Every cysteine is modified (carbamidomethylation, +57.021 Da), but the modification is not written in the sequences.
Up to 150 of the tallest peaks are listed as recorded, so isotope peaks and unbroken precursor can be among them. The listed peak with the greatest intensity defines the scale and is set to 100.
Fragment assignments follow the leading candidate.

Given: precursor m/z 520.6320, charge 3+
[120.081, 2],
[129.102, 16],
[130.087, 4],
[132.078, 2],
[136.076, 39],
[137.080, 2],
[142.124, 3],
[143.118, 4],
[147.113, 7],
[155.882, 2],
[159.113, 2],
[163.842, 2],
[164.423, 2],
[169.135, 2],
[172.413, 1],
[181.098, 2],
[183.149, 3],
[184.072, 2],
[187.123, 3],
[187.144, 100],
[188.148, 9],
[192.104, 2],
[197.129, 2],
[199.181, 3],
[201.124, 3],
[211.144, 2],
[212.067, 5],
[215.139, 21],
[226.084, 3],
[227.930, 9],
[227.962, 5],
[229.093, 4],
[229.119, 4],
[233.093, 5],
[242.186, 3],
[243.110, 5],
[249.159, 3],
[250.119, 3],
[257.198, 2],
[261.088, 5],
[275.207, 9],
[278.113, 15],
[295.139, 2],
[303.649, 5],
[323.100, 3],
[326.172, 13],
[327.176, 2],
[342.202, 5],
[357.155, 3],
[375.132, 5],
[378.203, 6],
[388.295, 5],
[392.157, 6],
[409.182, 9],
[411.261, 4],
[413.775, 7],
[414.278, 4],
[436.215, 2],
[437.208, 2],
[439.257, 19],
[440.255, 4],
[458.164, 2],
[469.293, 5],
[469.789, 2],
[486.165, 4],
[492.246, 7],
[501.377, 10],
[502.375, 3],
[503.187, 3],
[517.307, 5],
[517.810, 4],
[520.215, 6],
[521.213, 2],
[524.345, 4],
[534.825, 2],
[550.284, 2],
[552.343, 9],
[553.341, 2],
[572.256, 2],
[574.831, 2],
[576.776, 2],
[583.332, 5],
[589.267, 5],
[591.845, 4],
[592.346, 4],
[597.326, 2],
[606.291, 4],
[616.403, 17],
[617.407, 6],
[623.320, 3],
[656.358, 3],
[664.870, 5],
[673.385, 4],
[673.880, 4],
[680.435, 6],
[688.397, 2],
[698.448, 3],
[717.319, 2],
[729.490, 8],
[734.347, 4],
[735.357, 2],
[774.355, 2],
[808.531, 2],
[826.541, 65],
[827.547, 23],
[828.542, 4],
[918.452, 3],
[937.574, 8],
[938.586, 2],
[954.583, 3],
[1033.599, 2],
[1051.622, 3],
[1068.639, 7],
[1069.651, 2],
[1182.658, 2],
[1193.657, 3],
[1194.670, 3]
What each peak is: 147.11 (y1 +K) | 275.21 (y2 +K) | 388.30 (y3 +L) | 501.38 (y4 +L) | 616.40 (y5 +D) | 729.49 (y6 +I) | 826.54 (y7 +P) | 413.78 (y7++) | 1068.64 (y9 +NQ) | 534.83 (y9++) | 591.85 (y10++ +N) | 673.39 (y11++ +Y) | 215.14 (b2 +TL) | 378.20 (b3 +Y) | 492.25 (b4 +N) | 606.29 (b5 +N) | 734.35 (b6 +Q) | 129.10 (y1-H2O) | 130.09 (y1-NH3) | 257.20 (y2-H2O) | 808.53 (y7-H2O) | 937.57 (y8-NH3) | 469.29 (y8-NH3++) | 1051.62 (y9-NH3) | 583.33 (y10-NH3++) | 664.87 (y11-NH3++) | 197.13 (b2-H2O) | 589.27 (b5-NH3) | 717.32 (b6-NH3) | 187.14 (a2) | 183.15 (int(PI-CO)) | 201.12 (int(ID-CO)) | 211.14 (int(PI)) | 229.09 (int(NN)) | 229.12 (int(ID)) | 242.19 (int(LK)) | 243.11 (int(NQ)) | 250.12 (int(YN-CO)) | 278.11 (int(YN)) | 326.17 (int(PID)) | 342.20 (int(IDL)) | 357.16 (int(NNQ)) | 392.16 (int(YNN)) | 439.26 (int(PIDL)) | 520.22 (int(YNNQ)) | 552.34 (int(PIDLL)) | 680.44 (int(PIDLLK)) | 136.08 (immonium Y) | 137.08 (immonium Y iso1) | 188.15 (a2 iso1) | 327.18 (int(PID) iso1) | 414.28 (y7++ iso1) | 592.35 (y10++ iso1) | 617.41 (y5 iso1) | 735.36 (b6 iso1) | 827.55 (y7 iso1) | 1069.65 (y9 iso1)
Candidates:
* TLYNNQPIDLLKK (near certain)
Theoretical neutral mass: 1558.8719 Da
Mass error: +1.5 ppm
Intensity explained: 75%
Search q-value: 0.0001

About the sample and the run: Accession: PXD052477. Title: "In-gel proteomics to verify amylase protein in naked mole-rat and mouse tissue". Species listed for the study: Mus musculus and Heterocephalus glaber. Sample details: extract: in-gel tryptic digest. Digestion: trypsin. The mass spectrometer used was Orbitrap Exploris 480, with HCD as the fragmentation method.